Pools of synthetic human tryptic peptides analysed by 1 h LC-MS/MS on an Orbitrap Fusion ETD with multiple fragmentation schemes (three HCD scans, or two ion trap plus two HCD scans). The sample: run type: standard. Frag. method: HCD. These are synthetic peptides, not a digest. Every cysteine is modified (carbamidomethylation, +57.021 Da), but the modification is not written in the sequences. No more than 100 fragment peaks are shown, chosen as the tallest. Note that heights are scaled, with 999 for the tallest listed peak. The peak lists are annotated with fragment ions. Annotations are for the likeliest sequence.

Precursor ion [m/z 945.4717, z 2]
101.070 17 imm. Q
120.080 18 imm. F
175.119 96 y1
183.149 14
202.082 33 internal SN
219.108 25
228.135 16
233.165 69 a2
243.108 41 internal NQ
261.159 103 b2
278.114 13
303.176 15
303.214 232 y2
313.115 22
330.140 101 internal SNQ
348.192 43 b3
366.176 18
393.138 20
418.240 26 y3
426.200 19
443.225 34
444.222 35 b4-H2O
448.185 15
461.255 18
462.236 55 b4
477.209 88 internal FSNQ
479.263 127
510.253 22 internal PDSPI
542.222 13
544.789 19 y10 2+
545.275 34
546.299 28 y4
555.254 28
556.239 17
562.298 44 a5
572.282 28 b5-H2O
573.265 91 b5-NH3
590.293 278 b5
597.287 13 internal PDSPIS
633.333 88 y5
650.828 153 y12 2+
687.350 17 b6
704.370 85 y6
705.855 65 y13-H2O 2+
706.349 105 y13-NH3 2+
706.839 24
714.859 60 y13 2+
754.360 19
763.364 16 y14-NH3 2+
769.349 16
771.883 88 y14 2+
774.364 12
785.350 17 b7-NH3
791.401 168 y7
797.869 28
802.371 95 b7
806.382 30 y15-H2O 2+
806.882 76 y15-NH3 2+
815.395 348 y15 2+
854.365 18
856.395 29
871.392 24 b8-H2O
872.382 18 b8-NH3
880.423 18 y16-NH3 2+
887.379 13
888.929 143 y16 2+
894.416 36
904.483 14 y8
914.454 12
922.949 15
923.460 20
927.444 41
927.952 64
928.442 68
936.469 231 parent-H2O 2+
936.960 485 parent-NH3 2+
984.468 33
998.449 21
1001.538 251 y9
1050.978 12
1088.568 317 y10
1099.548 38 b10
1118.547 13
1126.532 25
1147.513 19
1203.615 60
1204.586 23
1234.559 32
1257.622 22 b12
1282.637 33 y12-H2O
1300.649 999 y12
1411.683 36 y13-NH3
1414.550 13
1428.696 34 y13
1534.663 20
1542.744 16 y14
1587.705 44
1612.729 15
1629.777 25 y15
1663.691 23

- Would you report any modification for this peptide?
  No, none.

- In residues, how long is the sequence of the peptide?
  It contains 17 residues.

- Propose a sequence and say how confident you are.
  - IFSNQPDSPISASQDKR	firm

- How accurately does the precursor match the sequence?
  The computed m/z is 945.4712; the error is therefore +0.5 ppm.